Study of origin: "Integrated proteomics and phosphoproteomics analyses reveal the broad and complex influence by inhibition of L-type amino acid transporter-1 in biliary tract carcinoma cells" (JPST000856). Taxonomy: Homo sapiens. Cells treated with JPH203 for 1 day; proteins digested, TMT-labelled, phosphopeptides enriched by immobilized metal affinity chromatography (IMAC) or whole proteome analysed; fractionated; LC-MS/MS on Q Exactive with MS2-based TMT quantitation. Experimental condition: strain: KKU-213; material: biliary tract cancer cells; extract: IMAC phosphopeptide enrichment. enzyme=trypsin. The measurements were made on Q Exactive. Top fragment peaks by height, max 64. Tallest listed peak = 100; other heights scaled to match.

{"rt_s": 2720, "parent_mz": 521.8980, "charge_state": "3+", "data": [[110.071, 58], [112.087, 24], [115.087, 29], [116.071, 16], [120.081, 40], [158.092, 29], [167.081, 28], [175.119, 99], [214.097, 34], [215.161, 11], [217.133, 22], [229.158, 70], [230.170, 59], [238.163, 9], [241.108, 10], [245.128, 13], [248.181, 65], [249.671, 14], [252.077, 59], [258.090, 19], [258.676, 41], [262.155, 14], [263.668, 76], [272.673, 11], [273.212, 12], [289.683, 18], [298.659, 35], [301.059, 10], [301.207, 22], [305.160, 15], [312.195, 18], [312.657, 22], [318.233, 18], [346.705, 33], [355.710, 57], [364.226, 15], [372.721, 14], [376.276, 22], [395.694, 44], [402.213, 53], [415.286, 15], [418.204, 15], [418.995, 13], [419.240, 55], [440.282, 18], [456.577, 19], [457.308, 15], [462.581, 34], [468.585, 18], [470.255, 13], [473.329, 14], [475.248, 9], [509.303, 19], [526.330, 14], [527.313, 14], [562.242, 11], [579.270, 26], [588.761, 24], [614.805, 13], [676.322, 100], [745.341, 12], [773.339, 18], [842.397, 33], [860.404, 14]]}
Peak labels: {"y1": 175.119, "y3": 419.240, "y4": 579.270, "y5": 676.322, "b1": 301.207, "b2": 457.308, "b2++": 229.158, "b3++": 312.657, "y1-NH3": 158.092, "y2-NH3": 305.160, "y3-NH3": 402.213, "y4-NH3": 562.242, "y6-H3PO4": 745.341, "y7-H3PO4": 842.397, "b2-NH3": 440.282, "b3-H3PO4": 526.330, "b3-H3PO4++": 263.668, "b4-H3PO4++": 312.195, "b5-H3PO4++": 395.694, "a1": 273.212, "PF-CO internal": 217.133, "PF internal": 245.128, "PC(cam) internal": 258.090, "R-NH3 immonium": 112.087, "F immonium": 120.081, "cleaved tag": 230.170}
Candidate: (tmt)-ARS(ph)PS(ph)PC(cam)PFR
Chance of being right: 99%
Elemental formula: C58[13C]4H101N18[15N]O22P2S; Calculated monoisotopic mass: 1562.6669 Da; Share of listed intensity explained: 51%; Backbone bonds with an ion: 7 of 9; Protein match: Inositol-trisphosphate 3-kinase B (ITPKB, P27987); Observed mass: 1562.672 Da